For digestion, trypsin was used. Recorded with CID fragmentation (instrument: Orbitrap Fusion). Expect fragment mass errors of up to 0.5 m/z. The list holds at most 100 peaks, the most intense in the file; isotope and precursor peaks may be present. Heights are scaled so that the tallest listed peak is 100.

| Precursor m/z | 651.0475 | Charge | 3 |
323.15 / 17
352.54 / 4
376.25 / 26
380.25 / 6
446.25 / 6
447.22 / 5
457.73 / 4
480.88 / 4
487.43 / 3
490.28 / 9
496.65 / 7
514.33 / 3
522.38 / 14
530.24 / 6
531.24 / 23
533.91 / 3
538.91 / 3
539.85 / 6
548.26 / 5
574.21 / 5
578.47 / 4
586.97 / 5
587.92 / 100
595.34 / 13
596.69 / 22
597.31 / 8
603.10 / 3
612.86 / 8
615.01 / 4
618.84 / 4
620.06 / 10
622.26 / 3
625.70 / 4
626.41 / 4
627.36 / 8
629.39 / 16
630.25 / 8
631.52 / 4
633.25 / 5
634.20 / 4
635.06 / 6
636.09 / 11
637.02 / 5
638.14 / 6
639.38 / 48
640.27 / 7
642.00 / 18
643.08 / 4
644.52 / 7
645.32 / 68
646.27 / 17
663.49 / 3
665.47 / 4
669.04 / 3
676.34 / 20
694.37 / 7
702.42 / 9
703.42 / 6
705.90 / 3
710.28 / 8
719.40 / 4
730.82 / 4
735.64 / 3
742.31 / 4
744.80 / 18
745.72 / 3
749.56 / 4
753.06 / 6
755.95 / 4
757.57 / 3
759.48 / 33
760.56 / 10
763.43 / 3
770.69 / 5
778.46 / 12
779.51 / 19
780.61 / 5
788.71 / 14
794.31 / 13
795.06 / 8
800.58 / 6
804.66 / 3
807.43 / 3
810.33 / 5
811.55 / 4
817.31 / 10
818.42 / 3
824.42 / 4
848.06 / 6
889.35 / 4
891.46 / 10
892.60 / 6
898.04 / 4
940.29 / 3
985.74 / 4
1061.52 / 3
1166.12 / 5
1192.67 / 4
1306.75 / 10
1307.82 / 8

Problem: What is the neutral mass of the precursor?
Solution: Taking the proton mass 1.00728 off the m/z and then multiplying by 3 gives 1950.121 Da.

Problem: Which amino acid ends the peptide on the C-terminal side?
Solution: It is lysine (K).

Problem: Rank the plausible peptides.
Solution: (+229.16)-SFSNIISTLNPTAK(+229.16)
Conf.: confident

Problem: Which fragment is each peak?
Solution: {"376.25": "y1+", "323.15": "y4++", "759.48": "y5+", "487.43": "y7++", "744.80": "y12++", "665.47": "b4+", "778.46": "b5+", "891.46": "b6+", "1192.67": "b9+", "596.69": "b9++", "1306.75": "b10+", "702.42": "b11++", "788.71": "b13++", "627.36": "y4-H2O+", "779.51": "b13-H2O++", "760.56": "y5+ isotope", "892.60": "b6+ isotope", "1307.82": "b10+ isotope"}

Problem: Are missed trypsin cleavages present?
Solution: No missed sites.

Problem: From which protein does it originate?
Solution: Glutaminyl-peptide cyclotransferase (QPCT, Q16769), residues 119 to 132.